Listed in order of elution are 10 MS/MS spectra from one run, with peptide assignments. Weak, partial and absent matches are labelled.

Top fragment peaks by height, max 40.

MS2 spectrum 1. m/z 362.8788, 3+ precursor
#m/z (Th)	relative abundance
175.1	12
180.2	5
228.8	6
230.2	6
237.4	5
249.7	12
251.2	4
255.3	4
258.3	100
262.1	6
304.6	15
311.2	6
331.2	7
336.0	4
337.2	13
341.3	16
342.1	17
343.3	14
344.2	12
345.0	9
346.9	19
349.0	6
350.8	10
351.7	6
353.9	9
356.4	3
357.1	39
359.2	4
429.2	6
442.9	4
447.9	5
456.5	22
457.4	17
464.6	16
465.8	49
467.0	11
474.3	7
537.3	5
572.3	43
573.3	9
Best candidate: [TMT6plex]-NLDRPSR
Probability: 0.90
Monoisotopic mass: 1085.6144 Da
Cleavages seen: 4 of 6
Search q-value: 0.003
Residues whose order the peaks leave open: N1-D3
Fragment ions: 175.1: y1; 262.1: y2; 359.2: y3; 180.2: y3++; 258.3: y4++; 572.3: b3; 342.1: y3-NH3; 357.1: p-H2O+++; 573.3: b3 iso1

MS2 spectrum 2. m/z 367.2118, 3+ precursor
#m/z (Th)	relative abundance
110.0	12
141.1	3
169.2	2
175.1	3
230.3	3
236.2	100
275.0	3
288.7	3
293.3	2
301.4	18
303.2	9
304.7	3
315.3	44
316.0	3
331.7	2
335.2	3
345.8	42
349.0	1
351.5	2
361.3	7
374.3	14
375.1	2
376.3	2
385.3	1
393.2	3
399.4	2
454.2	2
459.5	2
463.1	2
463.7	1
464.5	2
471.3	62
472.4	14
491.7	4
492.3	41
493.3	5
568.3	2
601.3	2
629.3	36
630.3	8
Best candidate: [TMT6plex]-YVHPAQR
Probability: 0.95
Monoisotopic mass: 1098.6137 Da
Cleavages seen: 6 of 6
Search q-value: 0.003
Residues whose order the peaks leave open: none
Fragment ions: 175.1: y1; 303.2: y2; 374.3: y3; 471.3: y4; 236.2: y4++; 304.7: y5++; 393.2: b1; 492.3: b2; 629.3: b3; 315.3: b3++; 601.3: a3; 110.0: immonium H; 375.1: y3 iso1; 472.4: y4 iso1; 493.3: b2 iso1; 630.3: b3 iso1

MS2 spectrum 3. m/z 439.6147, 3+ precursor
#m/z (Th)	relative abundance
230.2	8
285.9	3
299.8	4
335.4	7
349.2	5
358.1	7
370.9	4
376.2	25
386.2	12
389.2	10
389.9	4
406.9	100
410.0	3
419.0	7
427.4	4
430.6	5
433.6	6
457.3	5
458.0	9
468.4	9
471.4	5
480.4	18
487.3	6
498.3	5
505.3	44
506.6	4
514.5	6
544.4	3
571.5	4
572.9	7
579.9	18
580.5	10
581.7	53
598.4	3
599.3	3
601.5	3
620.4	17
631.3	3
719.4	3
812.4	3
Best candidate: [TMT6plex]-RVLVDEK[TMT6plex]
Probability: 0.85
Lower-ranked matches: something unlisted (prob. 0.15)
Monoisotopic mass: 1315.8229 Da
Cleavages seen: 5 of 6
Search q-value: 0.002
Residues whose order the peaks leave open: V2-L3
Fragment ions: 376.2: y1; 505.3: y2; 620.4: y3; 719.4: y4; 386.2: b1; 598.4: b3; 349.2: b4++; 812.4: b5; 406.9: b5++; 471.4: b6++; 487.3: y2-H2O; 468.4: b2-NH3; 580.5: b3-H2O

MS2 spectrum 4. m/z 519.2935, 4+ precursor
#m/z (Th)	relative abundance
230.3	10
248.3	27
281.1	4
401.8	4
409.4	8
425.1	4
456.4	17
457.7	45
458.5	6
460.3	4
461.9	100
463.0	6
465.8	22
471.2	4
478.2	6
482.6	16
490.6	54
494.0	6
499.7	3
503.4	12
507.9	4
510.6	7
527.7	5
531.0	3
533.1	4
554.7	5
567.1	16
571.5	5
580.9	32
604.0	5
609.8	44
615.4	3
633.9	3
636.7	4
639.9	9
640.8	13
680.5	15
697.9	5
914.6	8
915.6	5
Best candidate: no reliable match

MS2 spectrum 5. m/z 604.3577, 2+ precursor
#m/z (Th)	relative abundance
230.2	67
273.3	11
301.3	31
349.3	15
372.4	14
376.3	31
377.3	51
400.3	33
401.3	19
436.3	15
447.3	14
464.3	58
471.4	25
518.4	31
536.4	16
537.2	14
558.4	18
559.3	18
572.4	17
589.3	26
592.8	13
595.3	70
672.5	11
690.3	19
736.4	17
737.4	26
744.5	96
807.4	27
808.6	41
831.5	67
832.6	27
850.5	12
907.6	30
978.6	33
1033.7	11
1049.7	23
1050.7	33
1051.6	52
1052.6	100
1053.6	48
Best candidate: [TMT6plex]-FSPEAAK[TMT6plex]
Probability: 0.80
Lower-ranked matches: something unlisted (prob. 0.20)
Fragment ions: 376.3: y1; 447.3: y2; 518.4: y3; 744.5: y5; 831.5: y6; 377.3: b1; 464.3: b2; 690.3: b4; 672.5: b4-H2O; 349.3: a1; 436.3: a2; 595.3: p-H2O++

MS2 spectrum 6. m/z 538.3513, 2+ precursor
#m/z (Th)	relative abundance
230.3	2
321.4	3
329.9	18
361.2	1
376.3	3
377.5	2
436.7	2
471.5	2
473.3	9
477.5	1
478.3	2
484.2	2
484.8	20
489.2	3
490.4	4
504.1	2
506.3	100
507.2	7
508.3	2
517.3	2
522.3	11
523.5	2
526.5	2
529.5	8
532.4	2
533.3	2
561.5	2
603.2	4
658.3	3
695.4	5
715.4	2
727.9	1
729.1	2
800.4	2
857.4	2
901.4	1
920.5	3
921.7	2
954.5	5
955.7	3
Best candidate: no reliable match

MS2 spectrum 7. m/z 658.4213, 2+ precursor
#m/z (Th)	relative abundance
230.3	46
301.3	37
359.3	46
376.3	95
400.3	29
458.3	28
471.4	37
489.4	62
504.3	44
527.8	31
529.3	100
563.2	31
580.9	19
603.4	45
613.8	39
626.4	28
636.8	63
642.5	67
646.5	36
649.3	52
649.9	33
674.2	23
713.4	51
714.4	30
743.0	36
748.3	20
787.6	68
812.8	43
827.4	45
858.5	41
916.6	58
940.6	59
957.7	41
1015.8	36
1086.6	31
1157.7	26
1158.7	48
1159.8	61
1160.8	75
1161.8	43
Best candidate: no confident match

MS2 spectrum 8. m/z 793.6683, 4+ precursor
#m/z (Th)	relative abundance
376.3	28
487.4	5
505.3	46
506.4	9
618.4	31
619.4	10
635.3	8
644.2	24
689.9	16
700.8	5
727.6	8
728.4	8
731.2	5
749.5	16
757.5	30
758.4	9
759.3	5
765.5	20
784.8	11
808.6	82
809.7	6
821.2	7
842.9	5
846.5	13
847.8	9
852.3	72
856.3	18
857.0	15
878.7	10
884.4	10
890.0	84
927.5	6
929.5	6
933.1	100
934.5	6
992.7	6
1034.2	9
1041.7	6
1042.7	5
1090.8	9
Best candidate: [TMT6plex]-HK[TMT6plex]DETAEMLPTPEELNEMLEK[TMT6plex]
Probability: 0.99
Monoisotopic mass: 3170.6448 Da
Cleavages seen: 10 of 20
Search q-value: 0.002
Residues whose order the peaks leave open: H1-M8, P10-T11, P12-E14
Fragment ions: 376.3: y1; 505.3: y2; 618.4: y3; 749.5: y4; 992.7: y6; 731.2: y10++; 700.8: b8++; 757.5: b9++; 856.3: b11++; 1034.2: b14++; 689.9: b14+++; 1090.8: b15++; 727.6: b15+++; 765.5: b16+++; 808.6: b17+++; 852.3: b18+++; 890.0: b19+++; 933.1: b20+++; 487.4: y2-H2O; 506.4: y2 iso1; 619.4: y3 iso1

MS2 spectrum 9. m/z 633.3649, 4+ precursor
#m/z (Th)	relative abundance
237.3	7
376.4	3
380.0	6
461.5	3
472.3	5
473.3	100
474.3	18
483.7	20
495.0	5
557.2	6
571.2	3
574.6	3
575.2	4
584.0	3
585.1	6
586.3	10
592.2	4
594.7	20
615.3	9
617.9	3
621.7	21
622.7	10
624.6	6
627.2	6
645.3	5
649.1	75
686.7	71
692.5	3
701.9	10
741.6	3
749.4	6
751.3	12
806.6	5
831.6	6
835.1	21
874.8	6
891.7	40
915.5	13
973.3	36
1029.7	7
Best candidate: [TMT6plex]-LRDPMDLIEAVEGIYLPK[TMT6plex]
Probability: 0.95
Monoisotopic mass: 2529.4282 Da
Cleavages seen: 7 of 17
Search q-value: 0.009
Residues whose order the peaks leave open: L1-A10, V11-E12
Fragment ions: 376.4: y1; 473.3: y2; 237.3: y2++; 586.3: y3; 749.4: y4; 574.6: y8++; 692.5: b10++; 806.6: b12++; 835.1: b13++; 891.7: b14++; 973.3: b15++; 1029.7: b16++; 474.3: y2 iso1

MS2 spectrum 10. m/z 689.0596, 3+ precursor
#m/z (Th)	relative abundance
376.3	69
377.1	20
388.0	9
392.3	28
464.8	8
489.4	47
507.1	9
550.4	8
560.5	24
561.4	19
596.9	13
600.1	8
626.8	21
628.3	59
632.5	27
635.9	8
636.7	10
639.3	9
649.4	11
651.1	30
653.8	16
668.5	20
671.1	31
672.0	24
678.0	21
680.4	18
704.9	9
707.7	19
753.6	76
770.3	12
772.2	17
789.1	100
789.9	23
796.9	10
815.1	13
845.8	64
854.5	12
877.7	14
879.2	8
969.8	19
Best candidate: [TMT6plex]-EEYLLWEALEAIK[TMT6plex]
Probability: 0.85
Lower-ranked matches: something unlisted (prob. 0.15)
Monoisotopic mass: 2064.1549 Da
Cleavages seen: 7 of 12
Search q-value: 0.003
Residues whose order the peaks leave open: E2-L5, W6-E7, L9-E10
Fragment ions: 376.3: y1; 489.4: y2; 560.5: y3; 854.5: y12++; 877.7: b5; 596.9: b7++; 632.5: b8++; 753.6: b10++; 789.1: b11++; 845.8: b12++; 377.1: y1 iso1

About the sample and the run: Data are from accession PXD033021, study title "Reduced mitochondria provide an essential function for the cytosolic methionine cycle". Species: Paratrimastix pyriformis. Differential centrifugation fractions (9 pellets plus cytosol); SP3 trypsin digestion; TMT10plex labelling; pooled and high-pH reversed-phase fractionated into 8 fractions; nanoLC on 50 cm EASY-Spray column, Orbitrap Fusion SPS-MS3. Conditions of this sample: material: cells; tmt channels: differential centrifugation subcellular fractions (LOPIT). The digestion used trypsin. Recorded with CID fragmentation (instrument: Orbitrap Fusion). The fragment scans are low resolution (about ±0.5 m/z).